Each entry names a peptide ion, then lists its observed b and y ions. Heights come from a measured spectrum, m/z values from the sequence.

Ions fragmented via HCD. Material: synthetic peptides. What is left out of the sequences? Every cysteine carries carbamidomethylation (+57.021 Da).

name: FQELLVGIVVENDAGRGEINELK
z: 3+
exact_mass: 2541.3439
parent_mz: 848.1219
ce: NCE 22
mzs: [1134.12, 1069.59, 1013.05, 956.51, 906.98, 878.47, 821.92, 772.39, 730.41, 631.34, 518.26, 405.18, 276.13]
intensities: [64, 29, 43, 71, 100, 14, 29, 14, 29, 21, 29, 36, 71]
ion: ["y21^2+", "y20^2+", "y19^2+", "y18^2+", "y17^2+", "y16^2+", "y15^2+", "y14^2+", "b6", "b5", "b4", "b3", "b2"]

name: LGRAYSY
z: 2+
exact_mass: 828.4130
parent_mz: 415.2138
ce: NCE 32
mzs: [716.34, 659.31, 648.35, 561.31, 398.25, 327.21, 324.68, 269.11, 182.08, 171.11]
intensities: [58, 5, 49, 47, 21, 22, 1, 32, 100, 2]
ion: ["y6", "y5", "b6", "b5", "b4", "b3", "b6^2+", "y2", "y1", "b2"]

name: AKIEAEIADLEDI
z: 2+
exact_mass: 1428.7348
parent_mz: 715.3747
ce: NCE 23
mzs: [1298.65, 1183.62, 1117.53, 1054.58, 941.49, 917.45, 826.47, 788.40, 755.43, 675.32, 649.83, 642.35, 604.28, 592.31, 527.79, 513.30, 489.26, 471.25, 442.27, 376.17, 313.22, 247.13, 132.10]
intensities: [19, 52, 3, 38, 43, 8, 47, 12, 66, 36, 97, 37, 17, 27, 27, 15, 12, 100, 4, 24, 4, 70, 17]
ion: ["b12", "b11", "y10", "b10", "b9", "y8", "b8", "y7", "b7", "y6", "b12^2+", "b6", "y5", "b11^2+", "b10^2+", "b5", "y4", "b9^2+", "b4", "y3", "b3", "y2", "y1"]

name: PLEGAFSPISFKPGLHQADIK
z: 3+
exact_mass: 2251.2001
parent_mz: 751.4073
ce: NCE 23
mzs: [1078.08, 1021.54, 997.01, 978.54, 957.02, 928.51, 912.48, 892.99, 819.45, 775.94, 702.35, 615.31, 489.77, 468.25, 340.19, 260.20, 211.14]
intensities: [20, 100, 33, 47, 53, 7, 7, 40, 27, 33, 13, 7, 13, 13, 33, 33, 47]
ion: ["y20^2+", "y19^2+", "b19^2+", "y9", "y18^2+", "y17^2+", "b9", "y16^2+", "y15^2+", "y14^2+", "b7", "b6", "y9^2+", "b5", "b3", "y2", "b2"]

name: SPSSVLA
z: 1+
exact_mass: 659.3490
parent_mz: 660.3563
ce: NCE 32
mzs: [571.31, 458.22, 359.16, 272.12, 203.14, 185.09]
intensities: [38, 100, 82, 42, 24, 58]
ion: ["b6", "b5", "b4", "b3", "y2", "b2"]